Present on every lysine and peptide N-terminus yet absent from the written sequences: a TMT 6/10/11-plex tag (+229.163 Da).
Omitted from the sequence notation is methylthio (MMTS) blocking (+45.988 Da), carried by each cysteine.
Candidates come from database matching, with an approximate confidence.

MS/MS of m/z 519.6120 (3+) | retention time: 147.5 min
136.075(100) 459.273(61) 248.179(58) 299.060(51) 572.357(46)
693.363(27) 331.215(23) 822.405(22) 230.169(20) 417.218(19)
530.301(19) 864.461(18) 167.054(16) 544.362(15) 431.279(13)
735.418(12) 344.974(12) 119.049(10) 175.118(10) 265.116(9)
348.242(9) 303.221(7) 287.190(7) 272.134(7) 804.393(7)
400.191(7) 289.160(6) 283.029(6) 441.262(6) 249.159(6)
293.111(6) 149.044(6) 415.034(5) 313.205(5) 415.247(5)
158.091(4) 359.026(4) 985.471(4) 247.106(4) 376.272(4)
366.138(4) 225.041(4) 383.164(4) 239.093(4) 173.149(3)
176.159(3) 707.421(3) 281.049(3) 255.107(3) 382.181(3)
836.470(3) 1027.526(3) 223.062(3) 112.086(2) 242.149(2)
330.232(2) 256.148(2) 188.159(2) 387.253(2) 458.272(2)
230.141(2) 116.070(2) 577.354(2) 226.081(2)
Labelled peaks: y1+ +R = 175.118, y2+ +N = 289.160, y3+ +Q = 417.218, y4+ +L = 530.301, y5+ +Y = 693.363, y6+ +E = 822.405, y7+ +Y = 985.471, b1+ +T = 331.215, b2+ +Q = 459.273, b3+ +L = 572.357, b4+ +Y = 735.418, b5+ +E = 864.461, b6+ +Y = 1027.526, y1-NH3+ = 158.091, y2-NH3+ = 272.134, y3-NH3+ = 400.191, y6-H2O+ = 804.393, b2-H2O+ = 441.262, a1+ = 303.221, a2+ = 431.279, a3+ = 544.362, a4+ = 707.421, a5+ = 836.470, int. QL = 242.149, int. YE-CO = 265.116, int. YE = 293.111, immonium R-NH3 = 112.086, immonium Y = 136.075, cleaved tag = 230.169
Possible peptides:
  TQLYEYLQNR (99%)
Modified residues: only the fixed ones; Precursor error: -3.6 ppm; Explained intensity: 65%; Bond coverage: 9 of 9; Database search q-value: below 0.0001; Neutral mass: 1555.814 Da; Order not fixed by the main ion series: none

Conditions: Organisms in this study: Mus musculus and Rattus norvegicus. Protein digestion was performed with trypsin. Run on Q Exactive HF.